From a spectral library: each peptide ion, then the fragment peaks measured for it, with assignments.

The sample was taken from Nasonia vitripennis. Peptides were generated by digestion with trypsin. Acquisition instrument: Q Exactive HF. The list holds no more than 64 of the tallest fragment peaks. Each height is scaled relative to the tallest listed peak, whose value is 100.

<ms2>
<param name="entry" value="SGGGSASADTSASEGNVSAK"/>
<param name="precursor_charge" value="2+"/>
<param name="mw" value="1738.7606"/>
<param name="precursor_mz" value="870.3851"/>
<peak_mz>129.102 130.087 218.150 259.101 285.119 305.181 310.114 311.095 328.127 346.135 354.143 381.152 395.230 399.161 404.249 417.170 468.183 486.193 539.211 575.317 596.814 690.262 694.387 704.360 764.350 766.412 766.899 791.398 805.409 806.384 852.372 861.896 862.422 863.436 918.458 949.459 1050.508 1147.525 1148.511 1165.538 1236.569 1323.607 1394.630</peak_mz>
<I>10.48 6.95 5.90 6.66 8.35 39.76 7.99 7.02 14.84 8.53 5.45 20.65 5.52 40.87 10.39 7.55 22.64 17.92 6.71 33.95 7.68 6.63 5.73 16.51 5.67 6.62 6.96 48.85 7.40 78.24 8.49 6.33 51.02 8.86 6.81 52.26 44.16 6.10 6.70 90.41 59.46 100.00 27.04</I>
<annotation>"y1-H2O" "y1-NH3" "y2" "b4" "" "y3" "" "" "b5-H2O" "b5" "" "" "" "b6-H2O" "y4" "b6" "" "b7-H2O" "" "y6" "" "b9" "" "y7" "" "" "" "y8" "" "" "" "" "y9" "" "" "y10" "y11" "y12-H2O" "y12-NH3" "y12" "y13" "y14" "y15"</annotation>
</ms2>
Probability correct: 99%

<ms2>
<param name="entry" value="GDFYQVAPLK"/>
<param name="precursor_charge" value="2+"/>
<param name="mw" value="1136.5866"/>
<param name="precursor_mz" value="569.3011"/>
<peak_mz>84.045 84.081 86.097 101.071 102.055 110.071 115.051 120.081 127.050 129.102 130.086 136.076 141.102 147.113 169.097 171.113 173.056 173.128 175.119 183.149 187.108 199.181 201.123 204.133 211.144 227.176 235.108 244.165 249.159 260.197 277.154 283.143 292.130 311.138 320.124 325.187 341.183 357.249 358.208 360.223 390.238 409.206 412.182 428.287 437.181 461.272 527.356 543.282 581.328 633.320 638.386 655.415 678.355 679.358 680.393 690.362 724.329 746.403 779.451 818.478 837.411 859.487 924.476 965.536</peak_mz>
<I>7.40 10.51 63.72 7.51 7.67 26.51 4.85 100.00 7.67 23.80 9.81 72.02 4.84 29.66 4.75 5.76 5.75 5.49 7.83 11.08 5.46 12.63 5.94 8.40 15.83 5.39 2.73 19.78 70.90 7.01 38.23 14.47 7.48 4.64 14.94 40.28 5.68 49.68 16.85 5.11 6.96 3.67 4.81 28.39 5.72 12.26 17.43 5.82 7.54 24.35 15.22 20.25 2.79 7.51 16.52 4.17 5.02 22.68 5.10 24.04 4.46 27.78 2.79 4.32</I>
<annotation>"imm Q-NH3" "imm K-NH3" "imm L/I" "imm Q" "" "" "" "imm F" "" "y1-H2O" "y1-NH3" "imm Y" "internal AP-CO" "y1" "internal AP" "internal VA" "b2" "" "" "internal PL-CO" "" "" "" "" "internal PL" "" "" "" "" "y2" "" "internal FY-CO" "a3" "internal FY" "b3" "" "" "y3" "" "" "" "" "" "y4" "" "" "y5" "" "" "" "y6-NH3" "y6" "" "" "" "" "" "" "" "y7" "" "" "" ""</annotation>
</ms2>
Probability correct: 99%

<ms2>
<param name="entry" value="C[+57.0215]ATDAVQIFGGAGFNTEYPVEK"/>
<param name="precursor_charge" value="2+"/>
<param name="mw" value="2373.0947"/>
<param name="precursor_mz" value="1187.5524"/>
<peak_mz>197.128 204.081 232.075 258.145 276.155 288.118 299.171 326.171 333.122 359.153 387.186 414.197 428.176 430.136 448.148 454.267 458.226 472.276 491.190 501.175 519.186 527.255 573.232 590.259 600.242 601.236 618.253 635.344 728.300 746.310 764.382 841.385 842.378 859.397 865.430 879.363 880.350 881.372 897.366 979.471 1006.468 1026.428 1027.427 1044.439 1126.539 1149.553 1167.554 1183.561 1254.598 1311.621 1327.722 1346.679 1368.643 1428.768 1497.691 1498.691 1515.712 1614.847 1628.796 1701.882 1739.830 1756.856 1814.974 1855.940</peak_mz>
<I>4.99 6.85 12.46 9.63 12.72 9.19 5.67 7.97 12.34 6.12 4.43 4.01 8.03 7.11 18.63 5.00 6.03 100.00 7.72 13.77 33.28 3.92 6.60 10.34 15.82 5.78 25.98 34.69 7.73 19.56 9.57 8.64 7.17 16.87 9.79 4.36 4.77 4.18 4.10 13.48 5.15 5.17 5.34 6.11 5.55 7.14 6.24 25.07 9.09 17.41 17.99 6.59 49.49 9.02 3.96 4.96 64.89 6.42 24.02 10.66 16.24 19.97 4.06 8.10</I>
<annotation>"internal PV" "a2" "b2" "y2-H2O" "y2" "internal ATD" "internal AVQ" "internal PVE" "b3" "internal ATDA" "internal TDAV" "internal DAVQ" "" "b4-H2O" "b4" "y4-H2O" "" "y4" "a5" "b5-H2O" "b5" "" "" "a6" "b6-H2O" "" "b6" "y5" "b7-H2O" "b7" "y6" "b8-H2O" "b8-NH3" "b8" "y7" "" "" "" "" "y8" "b9" "" "" "" "y9" "" "" "y10" "y11" "y12" "" "" "y13" "" "y14-H2O" "y14-NH3" "y14" "" "y15" "" "y16-NH3" "y16" "" ""</annotation>
</ms2>
Probability correct: 99%

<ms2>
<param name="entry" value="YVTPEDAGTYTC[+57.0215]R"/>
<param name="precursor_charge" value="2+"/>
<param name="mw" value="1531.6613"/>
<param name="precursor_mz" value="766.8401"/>
<peak_mz>110.072 120.081 129.102 136.076 141.102 171.113 175.119 177.102 181.097 199.108 201.123 227.102 235.144 258.099 259.094 263.139 272.175 275.125 288.202 320.161 324.144 328.149 335.149 342.128 364.186 370.195 413.167 436.197 437.230 443.178 538.752 547.756 576.242 585.246 598.272 599.259 600.272 607.281 608.793 616.286 626.767 635.771 700.309 709.327 739.385 757.330 757.853 769.330 828.366 856.401 942.468 943.391 956.442 957.451 961.494 1072.436 1076.486 1079.526 1093.505 1094.508 1169.488 1226.505 1231.564 1270.535</peak_mz>
<I>29.39 5.76 7.96 35.74 5.46 6.62 13.29 5.54 3.82 17.31 8.58 14.20 77.49 4.51 3.93 67.77 3.69 8.61 12.77 5.55 3.71 4.59 3.90 15.44 20.56 7.40 7.01 7.74 15.21 6.59 4.46 3.80 10.56 73.34 4.46 12.99 3.72 9.16 6.87 7.17 14.33 36.79 11.90 4.89 8.94 39.06 5.81 3.80 31.45 3.75 10.13 40.70 8.88 15.98 3.75 23.57 4.03 10.96 7.89 22.11 100.00 4.15 6.77 31.42</I>
<annotation>"" "" "" "imm Y" "" "internal TP-CO" "y1" "" "internal TP-H2O" "internal TP" "internal VT" "internal PE" "a2" "" "" "b2" "" "" "" "" "" "internal TPE" "y2" "internal PED" "b3" "" "internal PEDA" "y3" "" "internal TPED" "" "" "y10-H2O++" "y10++" "" "y4" "" "" "" "" "y11-H2O++" "y11++" "y5" "" "" "y6" "" "" "y7" "" "" "y8" "" "" "" "y9" "" "" "" "" "y10" "" "" "y11"</annotation>
</ms2>
Probability correct: 99%

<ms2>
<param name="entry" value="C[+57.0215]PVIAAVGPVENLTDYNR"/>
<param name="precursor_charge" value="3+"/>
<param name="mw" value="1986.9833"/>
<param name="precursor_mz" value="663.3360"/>
<peak_mz>147.113 169.133 173.128 175.118 183.148 185.165 197.128 199.180 200.139 201.123 204.133 215.139 226.153 227.176 229.117 235.074 244.165 248.159 249.159 283.143 302.460 318.143 326.170 357.158 359.201 382.141 384.141 440.277 452.223 453.221 470.243 503.240 538.237 541.276 545.267 567.245 585.334 612.318 630.270 666.312 668.298 669.312 687.334 700.355 711.381 730.306 768.407 773.413 779.889 780.392 781.381 799.420 819.369 876.417 877.408 895.423 940.425 941.425 942.427 943.426 1006.433 1007.426 1024.468 1075.478</peak_mz>
<I>28.47 31.76 16.81 38.89 8.29 9.17 8.75 100.00 15.60 36.74 8.80 9.36 14.65 45.51 16.37 38.23 41.09 15.33 20.51 19.34 17.03 20.91 8.34 18.05 20.84 26.17 8.65 20.34 44.19 8.45 17.07 8.97 9.30 17.24 18.77 67.29 14.98 45.00 8.42 8.67 92.09 19.20 25.02 20.69 30.59 38.67 73.34 8.24 20.85 26.17 26.51 19.73 33.86 17.76 54.69 40.36 15.97 34.69 49.29 49.71 9.46 23.56 39.72 20.19</I>
<annotation>"" "" "" "y1" "" "" "" "" "" "" "" "" "" "" "" "" "" "" "" "" "" "" "internal PVE" "b3" "" "" "" "" "y3" "" "b4" "" "" "b5" "" "y4" "" "b6" "" "" "y5" "" "" "" "b7" "" "b8" "" "" "" "y6" "" "" "" "y7-H2O" "y7" "" "" "" "" "" "" "y8" ""</annotation>
</ms2>
Probability correct: 99%

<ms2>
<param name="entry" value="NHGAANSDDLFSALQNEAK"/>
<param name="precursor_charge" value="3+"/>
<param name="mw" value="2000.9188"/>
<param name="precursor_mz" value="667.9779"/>
<peak_mz>141.102 147.112 157.133 169.096 173.128 175.118 187.108 187.143 199.180 201.122 207.113 213.086 213.159 215.138 216.097 218.150 226.081 227.175 242.150 243.133 244.092 252.107 341.218 357.174 360.027 380.164 431.687 441.669 442.174 451.202 461.234 470.258 560.334 565.248 572.265 589.293 610.804 611.301 650.291 659.875 702.379 716.347 765.320 773.414 774.408 781.420 781.910 794.431 812.381 843.406 860.447 862.357 865.304 871.466 882.331 940.432 967.411 970.537 978.394 990.486 995.415 1007.517 1030.461 1318.732</peak_mz>
<I>10.50 25.20 10.23 11.99 19.90 16.49 9.16 17.07 88.18 14.59 9.83 13.02 9.32 11.15 14.31 16.58 9.70 33.72 10.45 9.19 29.08 14.87 11.88 9.74 12.12 12.37 23.60 12.02 12.08 15.12 24.93 11.29 9.34 19.04 13.17 29.39 9.52 10.74 24.74 39.62 48.90 14.56 10.38 49.24 13.40 17.82 12.18 16.83 17.69 11.65 90.53 38.92 16.49 44.04 100.00 10.11 9.83 27.15 13.76 10.28 67.29 47.19 34.03 11.91</I>
<annotation>"" "y1" "" "" "" "" "" "" "" "y2-NH3" "" "" "" "" "internal NE-CO" "y2" "internal NE-H2O" "" "internal LQ" "" "internal NE" "b2" "" "" "" "b4" "" "b9++" "b9++ isotope" "b5" "y4" "" "" "b6" "y5-NH3" "y5" "" "" "" "" "y6" "" "" "y7" "" "" "" "" "" "" "y8" "" "b9-NH3" "" "b9" "" "" "" "b10-NH3" "y9-NH3" "b10" "y9" "" ""</annotation>
</ms2>
Probability correct: 99%